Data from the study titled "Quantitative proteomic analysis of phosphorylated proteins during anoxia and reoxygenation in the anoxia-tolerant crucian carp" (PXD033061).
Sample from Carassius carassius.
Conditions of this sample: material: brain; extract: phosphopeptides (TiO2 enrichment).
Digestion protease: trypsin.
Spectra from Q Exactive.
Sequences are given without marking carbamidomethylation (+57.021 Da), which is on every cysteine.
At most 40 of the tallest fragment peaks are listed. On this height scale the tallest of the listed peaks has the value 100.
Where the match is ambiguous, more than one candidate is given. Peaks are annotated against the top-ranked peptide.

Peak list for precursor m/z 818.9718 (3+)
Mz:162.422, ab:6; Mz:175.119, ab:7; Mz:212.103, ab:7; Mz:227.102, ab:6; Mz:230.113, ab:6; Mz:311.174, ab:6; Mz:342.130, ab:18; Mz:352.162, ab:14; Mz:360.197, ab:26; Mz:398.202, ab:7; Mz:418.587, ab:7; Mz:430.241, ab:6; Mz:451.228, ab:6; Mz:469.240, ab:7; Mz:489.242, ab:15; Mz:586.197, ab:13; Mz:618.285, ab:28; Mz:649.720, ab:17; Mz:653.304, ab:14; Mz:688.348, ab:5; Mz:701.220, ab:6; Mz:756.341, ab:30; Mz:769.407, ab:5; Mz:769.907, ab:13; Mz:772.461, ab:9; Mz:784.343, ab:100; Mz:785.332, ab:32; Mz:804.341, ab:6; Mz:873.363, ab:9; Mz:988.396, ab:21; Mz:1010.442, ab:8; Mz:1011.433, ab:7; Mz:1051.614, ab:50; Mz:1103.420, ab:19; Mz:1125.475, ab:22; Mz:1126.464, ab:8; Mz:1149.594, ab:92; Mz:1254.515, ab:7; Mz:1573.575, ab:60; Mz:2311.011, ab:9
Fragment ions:
mz,ion
784.343,b6+
1573.575,y14-H3PO4+
618.285,y5+
360.197,y3+
1125.475,b9+
988.396,y9-H3PO4+
1103.420,y10-H3PO4+
342.130,internal PED
489.242,y4+
653.304,b5+
586.197,internal PEDED
873.363,y8-H3PO4+
1010.442,b8+
1254.515,b10+
175.119,y1+
804.341,y7+
227.102,internal PE
Sequences that fit:
* SFRDFMPEDEDDS(+79.97)GEEEGQR [99%]
Chemical formula: C96H140N27O45PS; Error: -0.8 ppm; Matched intensity: 52%; Cleavages seen: 10 of 19; Protein: NSFL1 cofactor p47 (nsfl1c, A0A6P6MNB7); Protein positions: 73-92; Observed mass: 2453.894 Da